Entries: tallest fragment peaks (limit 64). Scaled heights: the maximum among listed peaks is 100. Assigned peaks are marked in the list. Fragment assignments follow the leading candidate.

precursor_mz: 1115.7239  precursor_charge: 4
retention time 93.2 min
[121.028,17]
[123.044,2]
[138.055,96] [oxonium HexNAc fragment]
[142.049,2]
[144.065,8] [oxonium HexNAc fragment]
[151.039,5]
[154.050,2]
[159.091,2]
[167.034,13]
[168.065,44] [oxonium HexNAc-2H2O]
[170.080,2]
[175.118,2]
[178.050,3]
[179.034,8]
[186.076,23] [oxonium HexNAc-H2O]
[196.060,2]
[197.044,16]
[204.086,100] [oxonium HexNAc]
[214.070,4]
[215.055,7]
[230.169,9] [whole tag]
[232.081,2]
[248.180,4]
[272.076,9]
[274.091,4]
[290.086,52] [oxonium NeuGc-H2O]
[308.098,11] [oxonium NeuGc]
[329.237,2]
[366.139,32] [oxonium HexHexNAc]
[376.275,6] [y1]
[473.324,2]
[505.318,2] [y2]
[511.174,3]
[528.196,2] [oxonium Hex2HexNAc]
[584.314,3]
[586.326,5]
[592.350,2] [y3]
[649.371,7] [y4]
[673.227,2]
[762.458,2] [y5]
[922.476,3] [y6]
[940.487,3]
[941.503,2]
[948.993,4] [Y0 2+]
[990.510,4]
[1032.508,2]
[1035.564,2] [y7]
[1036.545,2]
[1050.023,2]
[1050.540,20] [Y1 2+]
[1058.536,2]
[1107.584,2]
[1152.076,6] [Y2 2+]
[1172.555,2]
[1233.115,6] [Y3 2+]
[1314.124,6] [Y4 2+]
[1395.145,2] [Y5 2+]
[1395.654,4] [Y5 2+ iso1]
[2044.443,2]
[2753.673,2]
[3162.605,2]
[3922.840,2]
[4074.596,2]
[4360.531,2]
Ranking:
* [TMT6plex]-N[Glycan:HexNAc4Hex7NeuGc2]SSLC[Carbamidomethyl]ALC[Carbamidomethyl]IGSEK[TMT6plex] with an M+2 precursor: strong, 90%
Formula: C169[13C]8H295N25[15N]2O99S2 | Intensity explained: 75% | Backbone bonds with an ion: 7 of 12 | Taxon: Bos taurus | Observed mass: 4458.866 Da (M+2 peak) | Residues the ladder does not order: N1-A6

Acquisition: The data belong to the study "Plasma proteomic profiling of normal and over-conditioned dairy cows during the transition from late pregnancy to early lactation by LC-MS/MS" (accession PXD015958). Sample organism: Bos taurus. The sample: strain: Holstein; material: blood plasma. Cleavage enzyme: trypsin. Spectra from Q Exactive Plus.